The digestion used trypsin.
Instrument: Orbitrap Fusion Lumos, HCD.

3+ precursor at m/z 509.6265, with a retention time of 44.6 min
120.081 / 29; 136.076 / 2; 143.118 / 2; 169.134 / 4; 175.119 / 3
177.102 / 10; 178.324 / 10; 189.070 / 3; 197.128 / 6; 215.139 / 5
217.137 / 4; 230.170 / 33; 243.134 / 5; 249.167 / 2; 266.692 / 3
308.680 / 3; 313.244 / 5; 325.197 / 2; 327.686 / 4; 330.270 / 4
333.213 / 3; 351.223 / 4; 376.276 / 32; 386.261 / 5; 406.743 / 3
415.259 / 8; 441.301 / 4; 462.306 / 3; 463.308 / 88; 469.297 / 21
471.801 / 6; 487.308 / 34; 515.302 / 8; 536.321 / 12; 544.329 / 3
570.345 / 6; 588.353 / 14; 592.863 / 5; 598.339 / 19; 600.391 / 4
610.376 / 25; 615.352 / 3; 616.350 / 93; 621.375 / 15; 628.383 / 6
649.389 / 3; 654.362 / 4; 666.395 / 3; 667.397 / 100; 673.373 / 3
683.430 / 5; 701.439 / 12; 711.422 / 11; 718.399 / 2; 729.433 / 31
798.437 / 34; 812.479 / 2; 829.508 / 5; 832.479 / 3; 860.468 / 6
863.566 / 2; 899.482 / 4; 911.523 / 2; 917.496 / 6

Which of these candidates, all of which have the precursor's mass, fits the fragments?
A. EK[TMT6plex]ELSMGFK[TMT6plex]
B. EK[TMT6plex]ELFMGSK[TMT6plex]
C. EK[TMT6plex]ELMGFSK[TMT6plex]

Final answer: C, EK[TMT6plex]ELMGFSK[TMT6plex]. Count the b and y ions that match: 7 for A, 8 for B and 12 for C.

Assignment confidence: near certain, 99%
Fragment ions: 667.40: y4+; 616.35: b3+; 463.31: y2+; 798.44: y5+; 487.31: b2+; 230.17: intact tag; 376.28: y1+; 729.43: b4+; 120.08: imm(F); 610.38: y3+; 469.30: b2-H2O+; 598.34: b3-H2O+; 588.35: a3+; 701.44: a4+; 711.42: b4-H2O+; 917.50: b6+; 860.47: b5+; 215.14: internal-EL-CO; 243.13: internal-EL; 600.39: internal-K[TMT6plex]EL; 899.48: b6-H2O+; 649.39: y4-H2O+; 308.68: b3++; 832.48: a5+; 189.07: internal-MG; 325.20: y4-H2O++; 911.52: y6+